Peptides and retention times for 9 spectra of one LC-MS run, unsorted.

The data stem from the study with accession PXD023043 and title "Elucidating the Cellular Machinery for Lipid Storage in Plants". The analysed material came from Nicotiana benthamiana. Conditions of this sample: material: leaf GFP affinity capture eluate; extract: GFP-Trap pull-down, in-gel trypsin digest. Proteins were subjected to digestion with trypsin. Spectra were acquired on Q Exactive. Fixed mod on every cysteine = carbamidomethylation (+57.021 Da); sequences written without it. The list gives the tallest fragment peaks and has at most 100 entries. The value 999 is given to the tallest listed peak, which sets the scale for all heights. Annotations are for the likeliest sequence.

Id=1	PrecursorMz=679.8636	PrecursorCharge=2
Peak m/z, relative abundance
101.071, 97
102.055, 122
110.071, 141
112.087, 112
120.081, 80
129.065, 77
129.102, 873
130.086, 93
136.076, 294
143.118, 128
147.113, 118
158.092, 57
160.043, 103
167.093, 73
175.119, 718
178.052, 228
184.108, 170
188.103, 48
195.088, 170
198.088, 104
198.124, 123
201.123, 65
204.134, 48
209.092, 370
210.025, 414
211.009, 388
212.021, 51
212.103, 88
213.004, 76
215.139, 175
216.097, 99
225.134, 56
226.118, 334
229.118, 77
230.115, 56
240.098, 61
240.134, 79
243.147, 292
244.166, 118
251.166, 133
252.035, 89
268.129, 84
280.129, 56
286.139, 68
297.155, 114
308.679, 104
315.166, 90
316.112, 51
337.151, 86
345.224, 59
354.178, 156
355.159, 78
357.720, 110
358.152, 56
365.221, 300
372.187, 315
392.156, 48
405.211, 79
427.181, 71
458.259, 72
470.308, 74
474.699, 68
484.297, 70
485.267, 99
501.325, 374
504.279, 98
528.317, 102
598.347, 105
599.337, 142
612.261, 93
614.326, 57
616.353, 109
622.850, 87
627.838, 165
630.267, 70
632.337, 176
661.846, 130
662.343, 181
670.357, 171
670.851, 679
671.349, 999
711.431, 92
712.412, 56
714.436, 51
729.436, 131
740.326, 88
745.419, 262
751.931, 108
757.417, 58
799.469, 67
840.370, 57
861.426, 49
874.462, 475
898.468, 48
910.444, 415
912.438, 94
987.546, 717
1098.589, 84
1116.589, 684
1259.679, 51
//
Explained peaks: 101.071 [immonium Q]; 102.055 [immonium E]; 112.087 [immonium R-NH3]; 158.092 [y1-NH3]; 175.119 [y1]; 225.134 [b2-H2O]; 226.118 [b2-NH3]; 243.147 [b2]; 354.178 [b3-H2O]; 355.159 [b3-NH3]; 372.187 [b3]; 405.211 [y3]; 485.267 [b4]; 504.279 [y4]; 622.850 [y10^2]; 632.337 [y5]; 671.349 [precursor-NH3^2]; 745.419 [y6]; 874.462 [y7]; 987.546 [y8]; 1098.589 [y9-H2O]; 1116.589 [y9]
What it could be:
- NKEIELQVTER - 0.90
RT: 23.8 min

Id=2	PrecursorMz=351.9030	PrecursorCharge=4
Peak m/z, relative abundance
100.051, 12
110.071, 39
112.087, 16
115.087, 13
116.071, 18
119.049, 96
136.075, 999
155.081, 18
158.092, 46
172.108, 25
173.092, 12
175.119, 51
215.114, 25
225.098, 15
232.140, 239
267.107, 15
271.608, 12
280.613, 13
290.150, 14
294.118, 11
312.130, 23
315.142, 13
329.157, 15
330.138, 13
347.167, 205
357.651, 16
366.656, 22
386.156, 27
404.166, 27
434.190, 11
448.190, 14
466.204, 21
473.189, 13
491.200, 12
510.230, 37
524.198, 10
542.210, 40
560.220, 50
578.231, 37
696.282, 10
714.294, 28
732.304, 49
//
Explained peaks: 110.071 [immonium H]; 112.087 [immonium R-NH3]; 136.075 [immonium Y]; 155.081 [int PG]; 158.092 [y1-NH3]; 175.119 [y1]; 215.114 [y2-NH3]; 225.098 [int HS]; 232.140 [y2]; 267.107 [b2]; 280.613 [b5-H2O^2]; 294.118 [int HSS-H2O]; 312.130 [int HSS]; 329.157 [y3-H2O]; 330.138 [y3-NH3]; 347.167 [y3]; 357.651 [b7-H2O^2]; 366.656 [b7^2]; 386.156 [b3-H2O]; 404.166 [b3]; 448.190 [b8^2]; 473.189 [b4-H2O]; 491.200 [b4]; 510.230 [y4]; 560.220 [b5-H2O]; 578.231 [b5]; 714.294 [b7-H2O]; 732.304 [b7]
What it could be:
- EHHSSPGYYDGR - 0.99
RT: 12.7 min

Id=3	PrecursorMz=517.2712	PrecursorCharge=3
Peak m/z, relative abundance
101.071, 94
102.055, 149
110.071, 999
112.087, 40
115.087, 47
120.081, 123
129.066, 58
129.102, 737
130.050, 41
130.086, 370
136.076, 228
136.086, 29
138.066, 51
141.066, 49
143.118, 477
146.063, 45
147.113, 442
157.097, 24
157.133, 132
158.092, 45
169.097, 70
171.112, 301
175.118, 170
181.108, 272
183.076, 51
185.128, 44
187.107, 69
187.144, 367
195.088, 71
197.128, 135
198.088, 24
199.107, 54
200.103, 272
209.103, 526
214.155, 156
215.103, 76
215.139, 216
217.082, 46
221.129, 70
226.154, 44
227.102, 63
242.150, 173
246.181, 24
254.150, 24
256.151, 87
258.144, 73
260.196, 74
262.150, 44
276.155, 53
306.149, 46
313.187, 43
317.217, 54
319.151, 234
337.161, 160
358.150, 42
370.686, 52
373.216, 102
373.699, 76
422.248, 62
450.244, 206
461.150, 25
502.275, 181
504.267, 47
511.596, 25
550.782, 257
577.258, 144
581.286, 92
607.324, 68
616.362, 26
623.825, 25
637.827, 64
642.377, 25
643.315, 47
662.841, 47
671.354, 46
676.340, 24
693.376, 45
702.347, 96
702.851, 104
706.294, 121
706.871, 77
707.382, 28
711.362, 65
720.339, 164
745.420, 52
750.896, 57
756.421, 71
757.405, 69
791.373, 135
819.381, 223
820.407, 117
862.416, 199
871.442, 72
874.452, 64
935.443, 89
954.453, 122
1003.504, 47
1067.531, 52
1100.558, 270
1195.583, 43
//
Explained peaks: 101.071 [immonium Q]; 102.055 [immonium E]; 110.071 [immonium H]; 112.087 [immonium R-NH3]; 129.102 [y1-H2O]; 130.086 [y1-NH3]; 147.113 [y1]; 181.108 [a2]; 209.103 [b2]; 258.144 [y2-H2O]; 276.155 [y2]; 313.187 [int AQL]; 319.151 [b3-H2O]; 337.161 [b3]; 373.216 [y6^2]; 422.248 [a4]; 450.244 [b4]; 511.596 [precursor-NH3^3]; 550.782 [y9^2]; 581.286 [b10^2]; 607.324 [y10^2]; 637.827 [b11^2]; 662.841 [y11-NH3^2]; 671.354 [y11^2]; 676.340 [b6]; 702.347 [b12^2]; 702.851 [b12^2 M+1]; 706.871 [y12^2]; 745.420 [y6]; 1003.504 [y8]; 1100.558 [y9]
What it could be:
- HAQLPEEARELEK - 0.99
RT: 23.1 min

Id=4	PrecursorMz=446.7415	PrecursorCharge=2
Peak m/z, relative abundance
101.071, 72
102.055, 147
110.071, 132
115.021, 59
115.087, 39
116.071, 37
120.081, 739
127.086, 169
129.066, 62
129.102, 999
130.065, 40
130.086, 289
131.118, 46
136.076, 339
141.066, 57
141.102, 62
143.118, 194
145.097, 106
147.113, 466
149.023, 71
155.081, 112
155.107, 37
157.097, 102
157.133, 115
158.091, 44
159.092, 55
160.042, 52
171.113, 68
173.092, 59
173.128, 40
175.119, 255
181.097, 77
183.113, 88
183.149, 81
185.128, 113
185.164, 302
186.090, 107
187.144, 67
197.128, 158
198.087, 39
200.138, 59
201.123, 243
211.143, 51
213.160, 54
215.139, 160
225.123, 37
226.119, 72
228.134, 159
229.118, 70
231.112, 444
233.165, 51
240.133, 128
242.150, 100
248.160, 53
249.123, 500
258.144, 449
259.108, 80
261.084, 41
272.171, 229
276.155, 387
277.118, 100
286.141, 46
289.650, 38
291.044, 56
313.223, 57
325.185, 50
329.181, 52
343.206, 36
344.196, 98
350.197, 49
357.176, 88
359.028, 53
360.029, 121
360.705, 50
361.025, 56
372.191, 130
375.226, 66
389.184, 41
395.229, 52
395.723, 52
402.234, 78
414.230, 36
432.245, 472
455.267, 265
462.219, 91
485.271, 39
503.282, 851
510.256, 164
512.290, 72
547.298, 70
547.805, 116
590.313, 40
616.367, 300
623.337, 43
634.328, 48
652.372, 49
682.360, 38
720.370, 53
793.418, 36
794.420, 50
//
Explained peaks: 102.055 [a1]; 120.081 [immonium F]; 129.102 [y1-H2O]; 130.086 [y1-NH3]; 147.113 [y1]; 228.134 [int AGV]; 242.150 [int IAG]; 249.123 [a2]; 258.144 [y2-H2O]; 259.108 [b2-H2O]; 276.155 [y2]; 277.118 [b2]; 286.141 [int GVE]; 357.176 [int AGVE]; 372.191 [b3-H2O]; 375.226 [y3]; 414.230 [y4-H2O]; 432.245 [y4]; 485.271 [y5-H2O]; 503.282 [y5]; 616.367 [y6]
What it could be:
- EFIAGVEK - 0.99
RT: 25.6 min

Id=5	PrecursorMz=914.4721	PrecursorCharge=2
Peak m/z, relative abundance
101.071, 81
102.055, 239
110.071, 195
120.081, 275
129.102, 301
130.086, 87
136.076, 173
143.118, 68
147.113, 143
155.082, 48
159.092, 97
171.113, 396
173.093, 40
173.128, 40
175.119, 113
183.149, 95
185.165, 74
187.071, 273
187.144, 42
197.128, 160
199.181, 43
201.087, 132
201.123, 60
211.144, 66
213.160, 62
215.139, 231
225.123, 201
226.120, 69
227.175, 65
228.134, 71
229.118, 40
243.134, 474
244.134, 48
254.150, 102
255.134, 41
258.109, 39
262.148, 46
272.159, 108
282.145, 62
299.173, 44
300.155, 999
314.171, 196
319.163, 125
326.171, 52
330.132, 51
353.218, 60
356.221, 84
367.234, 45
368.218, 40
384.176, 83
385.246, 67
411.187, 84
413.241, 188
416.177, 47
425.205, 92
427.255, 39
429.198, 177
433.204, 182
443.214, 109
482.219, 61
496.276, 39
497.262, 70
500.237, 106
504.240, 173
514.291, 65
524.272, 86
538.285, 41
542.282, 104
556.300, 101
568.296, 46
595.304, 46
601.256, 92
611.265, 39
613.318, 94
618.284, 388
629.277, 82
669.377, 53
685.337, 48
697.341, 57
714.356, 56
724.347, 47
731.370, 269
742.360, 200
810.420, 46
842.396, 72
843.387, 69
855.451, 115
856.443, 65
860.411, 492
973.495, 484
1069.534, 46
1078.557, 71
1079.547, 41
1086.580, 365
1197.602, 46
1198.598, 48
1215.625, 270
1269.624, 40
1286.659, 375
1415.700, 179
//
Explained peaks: 102.055 [immonium E]; 129.102 [y1-H2O]; 130.086 [y1-NH3]; 143.118 [a2]; 147.113 [y1]; 171.113 [b2]; 173.093 [int EA-CO]; 187.071 [int GE]; 199.181 [int LI-CO]; 201.087 [int EA]; 215.139 [int EL-CO]; 225.123 [int EL-H2O]; 227.175 [int LI]; 228.134 [int IN]; 243.134 [int EL]; 272.159 [a3]; 282.145 [b3-H2O]; 299.173 [int INA]; 300.155 [b3]; 314.171 [int LEA]; 319.163 [y3]; 330.132 [int EAE]; 356.221 [int ELI]; 385.246 [a4]; 413.241 [b4]; 416.177 [y4-NH3]; 427.255 [int AELI]; 429.198 [int GELE]; 433.204 [y4]; 443.214 [int ELEA]; 504.240 [y5]; 524.272 [b5-H2O]; 542.282 [b5]; 595.304 [b6-H2O]; 601.256 [y6-NH3]; 613.318 [b6]; 618.284 [y6]; 724.347 [b7-H2O]; 731.370 [y7]; 742.360 [b7]; 842.396 [y8-H2O]; 843.387 [y8-NH3]; 855.451 [b8]; 860.411 [y8]; 973.495 [y9]; 1086.580 [y10]; 1197.602 [y11-H2O]; 1198.598 [y11-NH3]; 1215.625 [y11]; 1269.624 [y12-NH3]; 1286.659 [y12]; 1415.700 [y13]
What it could be:
- LGELEAELIEINANGDK - 0.99
RT: 49.8 min

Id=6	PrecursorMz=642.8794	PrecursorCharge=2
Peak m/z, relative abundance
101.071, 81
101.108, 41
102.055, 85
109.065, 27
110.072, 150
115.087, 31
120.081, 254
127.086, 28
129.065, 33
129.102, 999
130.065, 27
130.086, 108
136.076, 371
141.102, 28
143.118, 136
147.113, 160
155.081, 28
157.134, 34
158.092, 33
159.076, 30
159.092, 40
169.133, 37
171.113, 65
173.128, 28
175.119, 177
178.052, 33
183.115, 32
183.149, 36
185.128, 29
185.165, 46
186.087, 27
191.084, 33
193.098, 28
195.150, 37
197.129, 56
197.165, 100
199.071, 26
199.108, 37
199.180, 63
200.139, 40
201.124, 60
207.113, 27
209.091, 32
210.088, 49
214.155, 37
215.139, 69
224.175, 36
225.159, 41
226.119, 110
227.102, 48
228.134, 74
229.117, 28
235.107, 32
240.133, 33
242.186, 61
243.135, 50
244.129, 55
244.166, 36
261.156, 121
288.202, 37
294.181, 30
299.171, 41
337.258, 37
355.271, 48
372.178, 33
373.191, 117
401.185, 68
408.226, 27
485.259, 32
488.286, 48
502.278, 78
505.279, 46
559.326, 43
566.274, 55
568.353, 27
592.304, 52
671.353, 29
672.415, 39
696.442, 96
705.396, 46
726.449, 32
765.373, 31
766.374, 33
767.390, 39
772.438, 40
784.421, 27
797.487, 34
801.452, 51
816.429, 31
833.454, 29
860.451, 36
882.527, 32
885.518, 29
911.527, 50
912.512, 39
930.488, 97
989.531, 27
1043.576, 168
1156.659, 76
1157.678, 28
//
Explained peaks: 101.108 [a1]; 102.055 [immonium E]; 129.102 [y1-H2O]; 130.086 [y1-NH3]; 147.113 [y1]; 224.175 [b2-H2O]; 225.159 [b2-NH3]; 242.186 [b2]; 244.129 [y2-NH3]; 261.156 [y2]; 299.171 [int LAN]; 337.258 [b3-H2O]; 355.271 [b3]; 372.178 [int IEE]; 485.259 [int LIEE]; 488.286 [y4]; 559.326 [y5]; 672.415 [y6]; 726.449 [b6]; 784.421 [y7-NH3]; 797.487 [b7]; 801.452 [y7]; 911.527 [b8]; 930.488 [y8]; 1043.576 [y9]; 1156.659 [y10]
What it could be:
- KLIEELANLNK - 0.99
RT: 35.5 min

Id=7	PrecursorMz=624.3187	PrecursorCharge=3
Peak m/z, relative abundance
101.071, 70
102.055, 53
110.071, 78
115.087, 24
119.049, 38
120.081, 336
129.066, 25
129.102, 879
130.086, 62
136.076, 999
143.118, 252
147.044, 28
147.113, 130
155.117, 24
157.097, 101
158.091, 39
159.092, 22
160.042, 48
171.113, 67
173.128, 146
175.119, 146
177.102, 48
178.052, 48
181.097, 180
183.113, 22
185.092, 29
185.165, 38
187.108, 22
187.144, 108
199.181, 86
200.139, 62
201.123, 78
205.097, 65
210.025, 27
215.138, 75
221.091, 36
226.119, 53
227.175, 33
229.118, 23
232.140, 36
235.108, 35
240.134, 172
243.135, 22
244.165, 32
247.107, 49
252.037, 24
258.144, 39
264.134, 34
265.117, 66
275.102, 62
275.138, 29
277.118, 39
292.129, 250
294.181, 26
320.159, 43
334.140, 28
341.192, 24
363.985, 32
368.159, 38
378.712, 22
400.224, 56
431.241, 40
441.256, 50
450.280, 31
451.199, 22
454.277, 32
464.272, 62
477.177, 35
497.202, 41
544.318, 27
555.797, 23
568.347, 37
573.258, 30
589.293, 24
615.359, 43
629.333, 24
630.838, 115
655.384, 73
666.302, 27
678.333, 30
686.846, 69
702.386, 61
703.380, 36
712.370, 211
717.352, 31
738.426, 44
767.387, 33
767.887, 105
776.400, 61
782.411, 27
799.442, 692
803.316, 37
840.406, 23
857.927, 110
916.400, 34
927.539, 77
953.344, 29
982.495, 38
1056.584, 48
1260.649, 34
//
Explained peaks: 101.071 [immonium Q]; 102.055 [immonium E]; 120.081 [immonium F]; 129.102 [a2]; 136.076 [immonium Y]; 157.097 [b2]; 158.091 [y1-NH3]; 175.119 [y1]; 177.102 [int GF-CO]; 185.092 [int PS]; 205.097 [int GF]; 221.091 [int YG]; 240.134 [int EK-H2O]; 258.144 [int EK]; 264.134 [int YQ-CO]; 277.118 [int FE]; 292.129 [int YQ]; 320.159 [b3]; 334.140 [int GFE]; 368.159 [int YGF]; 400.224 [y7^2]; 431.241 [y3]; 464.272 [y8^2]; 497.202 [int YGFE]; 544.318 [y4]; 615.359 [y5]; 630.838 [y11^2]; 702.386 [y6]; 712.370 [y12^2]; 767.387 [y13-H2O^2]; 767.887 [y13-NH3^2]; 776.400 [y13^2]; 782.411 [y7-NH3]; 799.442 [y7]; 840.406 [b15-NH3^2]; 857.927 [y14^2]; 927.539 [y8]; 1056.584 [y9]
What it could be:
- GVYQYGFEKPSAIQQR - 0.99
RT: 31.6 min

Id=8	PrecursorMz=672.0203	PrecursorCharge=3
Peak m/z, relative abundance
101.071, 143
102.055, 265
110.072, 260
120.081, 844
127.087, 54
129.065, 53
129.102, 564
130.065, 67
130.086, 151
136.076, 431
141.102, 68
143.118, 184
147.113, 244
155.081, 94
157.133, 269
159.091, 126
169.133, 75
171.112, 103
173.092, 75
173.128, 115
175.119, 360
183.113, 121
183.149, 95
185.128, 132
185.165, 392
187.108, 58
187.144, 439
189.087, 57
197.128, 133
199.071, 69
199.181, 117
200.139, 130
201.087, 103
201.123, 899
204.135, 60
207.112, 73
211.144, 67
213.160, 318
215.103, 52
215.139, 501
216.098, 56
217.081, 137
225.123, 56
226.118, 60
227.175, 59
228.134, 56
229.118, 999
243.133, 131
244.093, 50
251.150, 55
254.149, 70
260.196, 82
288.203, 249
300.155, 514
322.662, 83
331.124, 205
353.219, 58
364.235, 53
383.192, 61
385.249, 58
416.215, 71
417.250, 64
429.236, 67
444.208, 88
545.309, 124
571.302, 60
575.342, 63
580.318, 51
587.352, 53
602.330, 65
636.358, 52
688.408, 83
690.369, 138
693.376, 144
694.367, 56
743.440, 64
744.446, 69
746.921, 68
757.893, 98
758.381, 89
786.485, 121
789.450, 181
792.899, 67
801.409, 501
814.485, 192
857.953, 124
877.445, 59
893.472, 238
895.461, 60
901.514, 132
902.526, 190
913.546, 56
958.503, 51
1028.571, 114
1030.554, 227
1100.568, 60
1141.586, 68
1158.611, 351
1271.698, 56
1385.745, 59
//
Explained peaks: 101.071 [immonium Q]; 102.055 [immonium E]; 175.119 [y1]; 201.123 [a2]; 229.118 [b2]; 288.203 [y2]; 300.155 [b3]; 331.124 [int SEN]; 417.250 [y3]; 444.208 [int ISEN]; 545.309 [y4]; 571.302 [y9-NH3^2]; 636.358 [y10^2]; 693.376 [y11^2]; 757.893 [y12^2]; 786.485 [y6]; 792.899 [y13-NH3^2]; 801.409 [y13^2]; 857.953 [y14^2]; 893.472 [y15^2]; 901.514 [y7]; 1030.554 [y8]; 1141.586 [y9-NH3]; 1158.611 [y9]; 1271.698 [y10]; 1385.745 [y11]
What it could be:
- VEAISENIQEDIKQEIR - 0.99
RT: 42.7 min

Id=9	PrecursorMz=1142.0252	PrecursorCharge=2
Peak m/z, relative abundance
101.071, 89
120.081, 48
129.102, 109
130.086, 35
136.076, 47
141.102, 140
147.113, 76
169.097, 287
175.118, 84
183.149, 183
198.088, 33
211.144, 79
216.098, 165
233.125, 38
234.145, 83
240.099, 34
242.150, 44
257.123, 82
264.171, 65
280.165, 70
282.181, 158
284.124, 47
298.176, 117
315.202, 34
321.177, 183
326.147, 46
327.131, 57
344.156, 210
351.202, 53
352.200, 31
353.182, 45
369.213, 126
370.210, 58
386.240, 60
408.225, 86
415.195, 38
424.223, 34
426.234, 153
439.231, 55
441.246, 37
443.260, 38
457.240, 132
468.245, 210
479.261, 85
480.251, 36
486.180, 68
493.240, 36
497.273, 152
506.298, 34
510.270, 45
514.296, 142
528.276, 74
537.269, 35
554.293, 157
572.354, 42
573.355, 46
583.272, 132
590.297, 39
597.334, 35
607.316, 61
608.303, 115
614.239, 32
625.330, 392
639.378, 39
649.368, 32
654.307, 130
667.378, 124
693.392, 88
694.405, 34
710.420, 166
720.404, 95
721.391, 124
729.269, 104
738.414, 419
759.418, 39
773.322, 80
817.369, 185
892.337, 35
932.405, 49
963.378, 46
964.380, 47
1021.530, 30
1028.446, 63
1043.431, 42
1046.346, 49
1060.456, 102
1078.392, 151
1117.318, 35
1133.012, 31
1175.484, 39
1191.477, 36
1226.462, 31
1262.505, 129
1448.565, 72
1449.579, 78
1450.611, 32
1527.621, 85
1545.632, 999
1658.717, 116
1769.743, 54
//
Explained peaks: 101.071 [immonium Q]; 120.081 [immonium F]; 129.102 [y1-H2O]; 130.086 [y1-NH3]; 136.076 [immonium Y]; 141.102 [a2]; 147.113 [y1]; 169.097 [b2]; 183.149 [int PI-CO]; 198.088 [int SQ-H2O]; 211.144 [int PI]; 216.098 [int SQ]; 234.145 [y2]; 242.150 [int QL]; 257.123 [int QQ]; 264.171 [b3-H2O]; 280.165 [int PIS-H2O]; 282.181 [b3]; 284.124 [int PGE]; 298.176 [int PIS]; 321.177 [y3]; 326.147 [int SQQ-H2O]; 344.156 [int SQQ]; 351.202 [b4-H2O]; 369.213 [b4]; 370.210 [int QQL]; 426.234 [int PISQ]; 457.240 [int ISQQ]; 468.245 [y4]; 479.261 [b5-H2O]; 486.180 [int PGESD]; 497.273 [b5]; 554.293 [int PISQQ]; 583.272 [y5]; 597.334 [a6]; 607.316 [b6-H2O]; 608.303 [b6-NH3]; 614.239 [int PGESDQ]; 625.330 [b6]; 654.307 [y6]; 667.378 [int PISQQL]; 710.420 [a7]; 720.404 [b7-H2O]; 721.391 [b7-NH3]; 738.414 [b7]; 773.322 [y14^2]; 817.369 [y7]; 932.405 [y8]; 1021.530 [b10]; 1043.431 [y9-NH3]; 1060.456 [y9]; 1133.012 [precursor-H2O^2]; 1175.484 [y10]; 1262.505 [y11]; 1527.621 [y14-H2O]; 1545.632 [y14]; 1658.717 [y15]; 1769.743 [y16-NH3]
What it could be:
- APISQQLPGESDQDYADFSSK - 0.99
RT: 38.6 min